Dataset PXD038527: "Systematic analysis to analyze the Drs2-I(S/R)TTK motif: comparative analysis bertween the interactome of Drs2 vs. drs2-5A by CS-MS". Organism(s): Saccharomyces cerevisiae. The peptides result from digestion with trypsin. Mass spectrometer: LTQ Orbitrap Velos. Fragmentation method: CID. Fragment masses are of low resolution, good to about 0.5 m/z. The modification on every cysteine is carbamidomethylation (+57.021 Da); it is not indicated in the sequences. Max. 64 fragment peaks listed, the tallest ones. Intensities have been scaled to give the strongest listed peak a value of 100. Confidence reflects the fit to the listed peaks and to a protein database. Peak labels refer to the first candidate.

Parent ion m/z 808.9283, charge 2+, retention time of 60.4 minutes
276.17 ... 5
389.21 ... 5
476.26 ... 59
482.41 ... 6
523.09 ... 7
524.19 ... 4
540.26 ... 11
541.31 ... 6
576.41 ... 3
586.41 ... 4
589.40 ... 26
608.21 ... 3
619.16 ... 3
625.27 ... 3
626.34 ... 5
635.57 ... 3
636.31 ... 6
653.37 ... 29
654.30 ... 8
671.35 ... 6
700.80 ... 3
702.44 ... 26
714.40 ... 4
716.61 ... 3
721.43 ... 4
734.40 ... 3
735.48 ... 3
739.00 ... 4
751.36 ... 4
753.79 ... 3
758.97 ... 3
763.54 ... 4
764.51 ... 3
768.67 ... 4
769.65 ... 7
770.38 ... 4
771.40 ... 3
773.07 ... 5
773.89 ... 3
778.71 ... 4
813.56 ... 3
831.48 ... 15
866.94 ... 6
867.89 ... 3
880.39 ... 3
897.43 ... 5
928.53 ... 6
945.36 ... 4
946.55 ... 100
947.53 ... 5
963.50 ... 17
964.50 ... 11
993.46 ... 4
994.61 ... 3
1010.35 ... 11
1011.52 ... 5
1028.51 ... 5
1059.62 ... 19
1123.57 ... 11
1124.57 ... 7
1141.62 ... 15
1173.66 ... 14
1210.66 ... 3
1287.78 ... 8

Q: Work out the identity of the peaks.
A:
y2+	276.17
y3+	389.21
y4+	476.26
y5+	589.40
y6+	702.44
y7+	831.48
y8+	946.55
y9+	1059.62
y10+	1173.66
y11+	1287.78
b6+	671.35
b9+	1028.51
b10+	1141.62
y7-H2O+	813.56
y8-H2O+	928.53
b5-H2O+	540.26
b6-H2O+	653.37
b8-H2O+	897.43
b10-H2O+	1123.57
b11-H2O+	1210.66
y8+ 13C	947.53

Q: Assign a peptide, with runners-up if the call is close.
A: ESLNNIDELISITR
Confidence: 99%

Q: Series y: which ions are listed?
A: y2, y3, y4, y5, y6, y7, y8, y9, y10 and y11.

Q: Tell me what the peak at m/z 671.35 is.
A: The signal at m/z 671.35 is annotated b6+: the first 6 residues (ESLNNI), charge 1+.

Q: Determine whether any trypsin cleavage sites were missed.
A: The peptide contains none.

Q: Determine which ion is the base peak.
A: The ion y8+ gives the peak at m/z 946.55; it corresponds to the last 8 residues (DELISITR), charge 1+.